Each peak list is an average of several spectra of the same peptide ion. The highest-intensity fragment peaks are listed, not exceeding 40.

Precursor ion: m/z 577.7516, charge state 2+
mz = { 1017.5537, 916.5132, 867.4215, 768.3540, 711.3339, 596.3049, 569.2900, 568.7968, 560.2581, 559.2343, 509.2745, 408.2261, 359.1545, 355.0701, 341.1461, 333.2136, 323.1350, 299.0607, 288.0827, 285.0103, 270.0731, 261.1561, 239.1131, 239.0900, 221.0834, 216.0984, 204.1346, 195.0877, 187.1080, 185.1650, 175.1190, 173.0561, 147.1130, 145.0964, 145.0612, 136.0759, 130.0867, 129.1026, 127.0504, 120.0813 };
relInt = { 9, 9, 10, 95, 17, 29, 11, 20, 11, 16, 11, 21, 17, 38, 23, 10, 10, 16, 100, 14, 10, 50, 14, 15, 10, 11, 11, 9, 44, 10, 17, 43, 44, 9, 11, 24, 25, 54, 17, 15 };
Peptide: GDDVGN(deam)STFGGK, very high, 99%
PTMs: deamidation on N6
Chemical formula: C47H71N13O21
Calculated mass: 1153.4887 Da
Bond coverage: 10 of 11
Order not shown by the fragments: G1-D2
Fragment ions: 120.0813 (immonium F), 129.1026 (y1-H2O), 130.0867 (y1-NH3), 145.0612 (a2), 147.1130 (y1), 173.0561 (b2), 187.1080 (y2-NH3), 204.1346 (y2), 261.1561 (y3), 270.0731 (b3-H2O), 288.0827 (b3), 359.1545 (internal VGN(deam)S), 408.2261 (y4), 509.2745 (y5), 596.3049 (y6), 711.3339 (y7), 768.3540 (y8), 867.4215 (y9)

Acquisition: This one is from Escherichia coli. Fragmented using HCD.